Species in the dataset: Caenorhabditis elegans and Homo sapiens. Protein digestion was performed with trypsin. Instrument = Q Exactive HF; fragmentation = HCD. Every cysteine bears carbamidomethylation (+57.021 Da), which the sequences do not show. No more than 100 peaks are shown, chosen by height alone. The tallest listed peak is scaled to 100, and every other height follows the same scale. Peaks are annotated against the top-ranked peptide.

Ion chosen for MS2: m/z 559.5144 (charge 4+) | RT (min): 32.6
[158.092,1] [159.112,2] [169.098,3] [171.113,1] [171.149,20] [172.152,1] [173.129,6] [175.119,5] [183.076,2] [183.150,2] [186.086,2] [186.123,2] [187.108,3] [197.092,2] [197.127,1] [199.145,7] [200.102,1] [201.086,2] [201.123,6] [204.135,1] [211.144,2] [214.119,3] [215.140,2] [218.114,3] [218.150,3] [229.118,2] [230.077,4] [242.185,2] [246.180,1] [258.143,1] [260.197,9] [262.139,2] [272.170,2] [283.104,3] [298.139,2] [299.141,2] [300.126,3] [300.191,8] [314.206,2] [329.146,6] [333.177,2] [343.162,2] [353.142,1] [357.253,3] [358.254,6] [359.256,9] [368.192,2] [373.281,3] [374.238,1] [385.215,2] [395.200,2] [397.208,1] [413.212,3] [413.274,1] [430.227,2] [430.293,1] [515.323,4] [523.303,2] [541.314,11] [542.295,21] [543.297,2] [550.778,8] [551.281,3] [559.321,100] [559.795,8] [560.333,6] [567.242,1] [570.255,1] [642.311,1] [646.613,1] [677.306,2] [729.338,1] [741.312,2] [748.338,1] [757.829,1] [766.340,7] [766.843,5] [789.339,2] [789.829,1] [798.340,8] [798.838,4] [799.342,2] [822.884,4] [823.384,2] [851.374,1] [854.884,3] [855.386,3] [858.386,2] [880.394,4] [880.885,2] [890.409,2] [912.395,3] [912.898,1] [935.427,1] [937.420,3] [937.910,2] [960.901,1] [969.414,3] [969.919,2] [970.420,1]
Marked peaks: 171.149 (a2+), 172.152 (a2+ iso1), 199.145 (b2+), 262.139 (y2+), 333.177 (y3+), 567.242 (y5+), 570.255 (y17+++), 646.613 (y19+++), 677.306 (y7-CH4SO+), 741.312 (y7+), 766.340 (y16-CH4SO++), 766.843 (y16-CH4SO++ iso1), 789.339 (y16-H2O++), 789.829 (y16-NH3++), 798.340 (y16++), 798.838 (y16++ iso1), 799.342 (y16++ iso2), 822.884 (y17-CH4SO++), 823.384 (y17-CH4SO++ iso1), 851.374 (y9-CH4SO+), 854.884 (y17++), 855.386 (y17++ iso1), 880.394 (y18-CH4SO++), 912.395 (y18++), 912.898 (y18++ iso1), 937.420 (y19-CH4SO++), 960.901 (y19-NH3++), 969.414 (y19++), 969.919 (y19++ iso1), 970.420 (y19++ iso2)
Suggested sequence: VVVNDLGGDRHGTSSSSSM(ox)ADK
Posterior probability: 90%
Formula: C88H147N29O37S | Theoretical neutral mass: 2234.0233 Da | Matched intensity: 24% | Backbone bonds with an ion: 9 of 21 | Organism: Caenorhabditis elegans | Neutral mass: 2234.028 Da